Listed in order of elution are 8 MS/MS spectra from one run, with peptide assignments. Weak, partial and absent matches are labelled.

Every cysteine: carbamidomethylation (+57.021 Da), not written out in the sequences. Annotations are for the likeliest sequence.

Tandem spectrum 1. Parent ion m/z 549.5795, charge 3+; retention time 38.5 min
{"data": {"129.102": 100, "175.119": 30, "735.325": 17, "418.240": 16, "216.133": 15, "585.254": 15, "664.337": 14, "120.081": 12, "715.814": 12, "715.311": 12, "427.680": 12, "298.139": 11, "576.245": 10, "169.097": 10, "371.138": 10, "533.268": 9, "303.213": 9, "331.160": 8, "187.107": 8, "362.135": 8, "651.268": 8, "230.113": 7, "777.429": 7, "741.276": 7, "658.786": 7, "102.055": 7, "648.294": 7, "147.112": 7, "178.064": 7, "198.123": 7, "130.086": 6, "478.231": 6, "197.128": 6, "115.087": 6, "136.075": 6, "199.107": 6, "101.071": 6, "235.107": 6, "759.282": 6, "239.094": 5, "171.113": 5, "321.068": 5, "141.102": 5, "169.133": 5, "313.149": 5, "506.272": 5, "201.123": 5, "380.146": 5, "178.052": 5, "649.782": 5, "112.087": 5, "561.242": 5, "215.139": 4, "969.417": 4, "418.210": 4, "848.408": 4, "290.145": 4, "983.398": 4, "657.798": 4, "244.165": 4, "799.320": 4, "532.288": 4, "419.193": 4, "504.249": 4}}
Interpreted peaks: -
Sequences that fit: unidentified

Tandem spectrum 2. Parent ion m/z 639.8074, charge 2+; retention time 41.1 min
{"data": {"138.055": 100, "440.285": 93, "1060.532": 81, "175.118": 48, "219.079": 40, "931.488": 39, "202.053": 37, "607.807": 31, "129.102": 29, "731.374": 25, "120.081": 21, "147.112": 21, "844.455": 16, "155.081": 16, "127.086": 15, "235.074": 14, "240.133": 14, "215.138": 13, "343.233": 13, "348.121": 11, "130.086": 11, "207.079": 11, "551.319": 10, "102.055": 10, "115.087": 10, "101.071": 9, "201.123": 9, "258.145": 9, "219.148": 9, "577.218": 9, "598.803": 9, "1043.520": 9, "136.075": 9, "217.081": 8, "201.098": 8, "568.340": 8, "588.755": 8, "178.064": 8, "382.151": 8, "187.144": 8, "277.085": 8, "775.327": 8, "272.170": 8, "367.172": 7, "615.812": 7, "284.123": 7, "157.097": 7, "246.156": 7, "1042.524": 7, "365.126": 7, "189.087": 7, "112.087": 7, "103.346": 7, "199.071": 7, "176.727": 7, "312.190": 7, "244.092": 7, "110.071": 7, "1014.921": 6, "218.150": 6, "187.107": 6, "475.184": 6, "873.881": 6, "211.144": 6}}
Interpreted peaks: 440.285 -> y4, 1060.532 -> y9, 219.079 -> b2, 931.488 -> y8, 607.807 -> prec-64^2+, 129.102 -> y1-18, 731.374 -> y6, 147.112 -> y1, 844.455 -> y7, 155.081 -> b2-64, 343.233 -> y3, 348.121 -> b3, 130.086 -> y1-17, 551.319 -> y5-17, 102.055 -> imm E, 101.071 -> imm Q, 1043.520 -> y9-18 M+1, 568.340 -> y5, 775.327 -> b7-64, 284.123 -> b3-64, 1042.524 -> y9-18
Sequences that fit: {"AM[Oxidation]ESLM[Dioxidation]QPPVK": 0.90}

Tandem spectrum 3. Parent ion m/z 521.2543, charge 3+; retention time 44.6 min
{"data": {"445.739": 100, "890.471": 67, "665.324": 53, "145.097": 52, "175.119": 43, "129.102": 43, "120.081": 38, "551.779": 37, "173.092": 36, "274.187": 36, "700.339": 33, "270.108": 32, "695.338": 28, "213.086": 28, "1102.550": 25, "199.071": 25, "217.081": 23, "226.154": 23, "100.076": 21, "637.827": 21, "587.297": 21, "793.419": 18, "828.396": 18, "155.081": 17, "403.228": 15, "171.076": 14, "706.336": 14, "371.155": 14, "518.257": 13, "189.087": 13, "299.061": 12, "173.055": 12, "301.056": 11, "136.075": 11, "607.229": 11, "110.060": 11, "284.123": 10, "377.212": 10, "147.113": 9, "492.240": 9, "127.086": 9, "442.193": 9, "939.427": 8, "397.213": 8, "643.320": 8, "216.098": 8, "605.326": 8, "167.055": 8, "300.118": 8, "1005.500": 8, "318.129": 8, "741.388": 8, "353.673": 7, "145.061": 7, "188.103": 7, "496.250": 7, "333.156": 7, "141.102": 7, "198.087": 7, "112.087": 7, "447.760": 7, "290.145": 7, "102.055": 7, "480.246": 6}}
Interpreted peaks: 445.739 -> y7^2+, 890.471 -> y7, 665.324 -> y5, 145.097 -> a2, 175.119 -> y1, 120.081 -> imm F, 551.779 -> y9^2+, 173.092 -> b2, 274.187 -> y2, 270.108 -> b3-18, 695.338 -> y12^2+, 213.086 -> int PN[Deamidated], 1102.550 -> y9, 199.071 -> int TD-18, 217.081 -> int TD, 226.154 -> int PK, 637.827 -> y11^2+, 587.297 -> y10^2+, 793.419 -> y6, 155.081 -> b2-18, 403.228 -> y3, 371.155 -> b4-18, 518.257 -> y4, 189.087 -> int TD-28, 284.123 -> int APN[Deamidated], 442.193 -> b5-18, 397.213 -> y6^2+, 300.118 -> int TDT-18, 1005.500 -> y8, 318.129 -> int TDT, 112.087 -> imm R-17, 102.055 -> imm E
Sequences that fit: {"ATDTAPN[Deamidated]PKFDEVR": 0.99}

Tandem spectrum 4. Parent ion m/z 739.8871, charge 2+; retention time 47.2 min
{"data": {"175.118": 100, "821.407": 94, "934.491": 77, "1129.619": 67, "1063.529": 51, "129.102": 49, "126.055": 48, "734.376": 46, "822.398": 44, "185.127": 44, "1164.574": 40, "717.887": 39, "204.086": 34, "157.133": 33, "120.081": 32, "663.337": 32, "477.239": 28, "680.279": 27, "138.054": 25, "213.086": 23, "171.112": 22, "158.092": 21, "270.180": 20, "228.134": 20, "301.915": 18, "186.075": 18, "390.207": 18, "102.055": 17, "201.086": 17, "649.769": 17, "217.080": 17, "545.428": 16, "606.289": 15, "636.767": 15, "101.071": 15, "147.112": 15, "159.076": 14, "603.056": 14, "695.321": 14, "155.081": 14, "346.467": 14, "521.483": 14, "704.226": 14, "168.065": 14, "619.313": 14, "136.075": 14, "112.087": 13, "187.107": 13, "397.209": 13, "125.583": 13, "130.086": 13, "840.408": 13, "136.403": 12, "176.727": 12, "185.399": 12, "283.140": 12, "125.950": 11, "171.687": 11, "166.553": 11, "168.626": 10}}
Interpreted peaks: 175.118 -> y1, 821.407 -> y8, 934.491 -> y9, 1063.529 -> y10, 734.376 -> y7, 185.127 -> b2, 1164.574 -> y11, 157.133 -> a2, 663.337 -> y6, 477.239 -> y4, 158.092 -> y1-17, 390.207 -> y3, 102.055 -> imm E, 101.071 -> imm Q, 112.087 -> imm R-17, 397.209 -> b4-18
Sequences that fit: {"IAETELSASVSSQR via the M+1 peak": 0.90}

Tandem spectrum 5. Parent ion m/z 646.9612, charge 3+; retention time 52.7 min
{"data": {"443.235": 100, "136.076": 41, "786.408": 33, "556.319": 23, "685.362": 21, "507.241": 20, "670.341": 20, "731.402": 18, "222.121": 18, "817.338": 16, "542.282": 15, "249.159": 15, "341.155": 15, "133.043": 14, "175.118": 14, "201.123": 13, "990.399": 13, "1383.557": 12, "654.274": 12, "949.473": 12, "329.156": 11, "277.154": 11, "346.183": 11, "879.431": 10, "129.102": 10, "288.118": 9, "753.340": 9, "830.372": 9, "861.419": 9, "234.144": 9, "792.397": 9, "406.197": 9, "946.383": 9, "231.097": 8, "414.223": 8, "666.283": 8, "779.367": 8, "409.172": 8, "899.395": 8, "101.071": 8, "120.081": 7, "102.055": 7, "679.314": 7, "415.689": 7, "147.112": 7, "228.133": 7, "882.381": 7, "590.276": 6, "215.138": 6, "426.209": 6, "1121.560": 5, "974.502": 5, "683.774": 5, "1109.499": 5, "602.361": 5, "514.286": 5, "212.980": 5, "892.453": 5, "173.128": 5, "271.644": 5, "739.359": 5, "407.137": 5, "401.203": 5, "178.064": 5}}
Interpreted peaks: 443.235 -> y5, 136.076 -> imm Y, 786.408 -> y8, 556.319 -> y6, 685.362 -> y7, 507.241 -> int YTEI, 670.341 -> b5, 222.121 -> y5^2+, 817.338 -> b13-17^2+, 542.282 -> b4, 133.043 -> imm C(cam), 175.118 -> y1, 990.399 -> b7, 1383.557 -> b10, 949.473 -> y9, 329.156 -> y4-17, 346.183 -> y4, 830.372 -> b6, 231.097 -> int TE, 414.223 -> b3, 101.071 -> imm Q, 102.055 -> imm E, 415.689 -> b6^2+, 426.209 -> y5-17, 683.774 -> b10-17^2+, 1109.499 -> y10, 514.286 -> a4, 271.644 -> b4^2+
Sequences that fit: {"RWAQQCCYTEIPGGGR": 0.99}

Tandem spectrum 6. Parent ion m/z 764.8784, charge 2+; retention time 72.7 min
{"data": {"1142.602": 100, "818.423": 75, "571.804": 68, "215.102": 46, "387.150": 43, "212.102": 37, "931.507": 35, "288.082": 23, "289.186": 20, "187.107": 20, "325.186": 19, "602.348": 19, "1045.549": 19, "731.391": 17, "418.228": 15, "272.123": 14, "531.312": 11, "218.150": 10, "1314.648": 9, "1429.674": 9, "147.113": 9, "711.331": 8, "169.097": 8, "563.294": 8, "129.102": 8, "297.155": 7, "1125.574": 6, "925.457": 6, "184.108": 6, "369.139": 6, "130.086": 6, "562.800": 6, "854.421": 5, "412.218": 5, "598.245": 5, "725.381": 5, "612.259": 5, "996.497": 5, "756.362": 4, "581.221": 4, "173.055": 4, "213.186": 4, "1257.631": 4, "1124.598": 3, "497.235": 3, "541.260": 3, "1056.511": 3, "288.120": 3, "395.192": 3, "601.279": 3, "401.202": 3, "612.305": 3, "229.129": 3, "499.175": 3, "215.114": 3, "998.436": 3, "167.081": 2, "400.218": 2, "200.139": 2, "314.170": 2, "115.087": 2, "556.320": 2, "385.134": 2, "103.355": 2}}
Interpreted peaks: 1142.602 -> y11, 818.423 -> y8, 571.804 -> y11^2+, 215.102 -> b2, 387.150 -> b4, 212.102 -> int PN, 931.507 -> y9, 288.082 -> int DGD, 187.107 -> a2, 325.186 -> int PNL, 1045.549 -> y10, 731.391 -> y7, 272.123 -> b3, 218.150 -> y2, 1314.648 -> y13, 1429.674 -> y14, 147.113 -> y1, 711.331 -> b7, 563.294 -> y11-17^2+, 129.102 -> y1-18, 1125.574 -> y11-17, 184.108 -> int PN-28, 369.139 -> b4-18, 130.086 -> y1-17, 562.800 -> y11-18^2+, 412.218 -> int PNLS, 598.245 -> b6, 756.362 -> prec-17^2+, 581.221 -> b6-17, 173.055 -> int DG, 1257.631 -> y12, 1124.598 -> y11-18, 401.202 -> y8-17^2+, 200.139 -> y2-18, 314.170 -> int ALE, 385.134 -> int DGDP
Sequences that fit: {"VDGDPNLSAALEEAK": 0.85}

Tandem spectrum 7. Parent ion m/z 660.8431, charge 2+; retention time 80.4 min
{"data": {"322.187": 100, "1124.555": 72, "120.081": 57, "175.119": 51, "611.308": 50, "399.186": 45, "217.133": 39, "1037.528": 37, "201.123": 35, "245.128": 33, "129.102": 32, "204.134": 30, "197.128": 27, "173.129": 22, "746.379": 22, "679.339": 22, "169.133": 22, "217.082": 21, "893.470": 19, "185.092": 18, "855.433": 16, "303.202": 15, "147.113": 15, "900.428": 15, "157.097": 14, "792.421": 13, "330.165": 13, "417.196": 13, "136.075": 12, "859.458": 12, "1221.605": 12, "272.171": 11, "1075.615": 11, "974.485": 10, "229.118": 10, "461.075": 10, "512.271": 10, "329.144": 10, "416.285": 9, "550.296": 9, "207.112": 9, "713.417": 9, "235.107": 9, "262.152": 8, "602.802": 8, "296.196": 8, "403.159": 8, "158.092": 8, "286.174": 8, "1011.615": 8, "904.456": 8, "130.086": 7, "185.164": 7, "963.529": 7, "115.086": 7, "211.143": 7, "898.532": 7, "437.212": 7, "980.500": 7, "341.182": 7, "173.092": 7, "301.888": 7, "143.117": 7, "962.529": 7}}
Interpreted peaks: 322.187 -> y2, 1124.555 -> y10, 120.081 -> imm F, 175.119 -> y1, 611.308 -> y11^2+, 1037.528 -> y9, 201.123 -> int LD-28, 197.128 -> b2, 679.339 -> y5, 169.133 -> a2, 893.470 -> y7, 185.092 -> int PS, 157.097 -> int PS-28, 792.421 -> y6, 1221.605 -> y11, 229.118 -> int LD, 329.144 -> int PSGS, 550.296 -> y4, 158.092 -> y1-17, 437.212 -> y3, 980.500 -> y8, 341.182 -> b4
Sequences that fit: {"VPSGSTLELDFR": 0.75}

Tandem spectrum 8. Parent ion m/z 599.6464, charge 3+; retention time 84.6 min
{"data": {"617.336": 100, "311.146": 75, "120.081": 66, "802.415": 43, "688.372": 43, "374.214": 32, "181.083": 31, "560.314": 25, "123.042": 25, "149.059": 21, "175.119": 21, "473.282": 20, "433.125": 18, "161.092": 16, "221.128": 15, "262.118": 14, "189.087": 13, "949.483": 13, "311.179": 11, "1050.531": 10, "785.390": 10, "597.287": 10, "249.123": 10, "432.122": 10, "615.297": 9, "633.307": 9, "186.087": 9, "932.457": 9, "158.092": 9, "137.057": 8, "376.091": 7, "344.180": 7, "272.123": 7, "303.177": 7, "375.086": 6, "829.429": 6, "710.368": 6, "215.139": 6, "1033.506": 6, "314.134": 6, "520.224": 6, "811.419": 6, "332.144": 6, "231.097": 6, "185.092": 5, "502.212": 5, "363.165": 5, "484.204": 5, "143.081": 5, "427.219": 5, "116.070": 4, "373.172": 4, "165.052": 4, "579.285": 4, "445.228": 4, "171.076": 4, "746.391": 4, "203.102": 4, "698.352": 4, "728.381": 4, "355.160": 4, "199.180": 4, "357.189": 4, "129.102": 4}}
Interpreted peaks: 617.336 -> y6, 120.081 -> imm F, 802.415 -> y8, 688.372 -> y7, 374.214 -> y3, 560.314 -> y5, 175.119 -> y1, 473.282 -> y4, 161.092 -> a2, 221.128 -> int TF-28, 262.118 -> int FN, 189.087 -> b2, 949.483 -> y9, 1050.531 -> y10, 785.390 -> y8-17, 249.123 -> int TF, 615.297 -> b6-18, 633.307 -> b6, 186.087 -> int NA, 932.457 -> y9-17, 158.092 -> y1-17, 344.180 -> int TEL, 272.123 -> b3-18, 303.177 -> y2, 829.429 -> b8-18, 215.139 -> int LT, 1033.506 -> y10-17, 314.134 -> int TTE-18, 520.224 -> b5, 332.144 -> int TTE, 231.097 -> int TE, 185.092 -> int TT-18, 502.212 -> b5-18, 363.165 -> int TFN, 373.172 -> b4-18, 445.228 -> int TTEL, 171.076 -> b2-18, 746.391 -> b7, 203.102 -> int TT, 728.381 -> b7-18, 357.189 -> y3-17
Sequences that fit: {"TSTTELLTFNAGSVAQR via the M+1 peak": 0.99}

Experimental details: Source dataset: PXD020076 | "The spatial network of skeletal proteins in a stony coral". The sample was sourced from Stylophora pistillata. Sample conditions: material: skeleton (cleaned skeletal powder); treatment: BS3 cross-linking; extract: EDTA-insoluble skeletal organic matrix. The protein sample was treated with trypsin for digestion. Instrument of acquisition: Q Exactive HF.